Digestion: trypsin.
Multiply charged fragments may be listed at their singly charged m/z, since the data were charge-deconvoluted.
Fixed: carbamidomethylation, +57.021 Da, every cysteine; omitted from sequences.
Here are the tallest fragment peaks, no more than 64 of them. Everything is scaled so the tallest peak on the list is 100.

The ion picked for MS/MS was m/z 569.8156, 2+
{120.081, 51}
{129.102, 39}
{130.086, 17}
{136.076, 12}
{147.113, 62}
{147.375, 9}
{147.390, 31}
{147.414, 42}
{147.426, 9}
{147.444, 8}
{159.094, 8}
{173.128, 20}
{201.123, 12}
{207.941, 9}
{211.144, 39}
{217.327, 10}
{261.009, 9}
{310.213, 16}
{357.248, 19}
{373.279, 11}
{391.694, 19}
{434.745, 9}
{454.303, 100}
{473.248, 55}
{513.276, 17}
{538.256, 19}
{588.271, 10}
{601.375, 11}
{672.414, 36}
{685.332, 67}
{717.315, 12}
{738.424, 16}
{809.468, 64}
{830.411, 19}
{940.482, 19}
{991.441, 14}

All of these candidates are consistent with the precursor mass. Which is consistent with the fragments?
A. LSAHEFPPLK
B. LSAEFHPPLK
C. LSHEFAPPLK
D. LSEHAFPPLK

D = LSEHAFPPLK.

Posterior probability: 99%
Marked peaks: [(147.113, "y1"), (357.248, "y3"), (454.303, "y4"), (601.375, "y5"), (672.414, "y6"), (809.468, "y7"), (513.276, "y9++"), (201.123, "b2"), (538.256, "b5"), (685.332, "b6"), (391.694, "b7++"), (129.102, "y1-H2O"), (130.086, "y1-NH3"), (173.128, "a2"), (211.144, "int PL"), (120.081, "imm(F)")]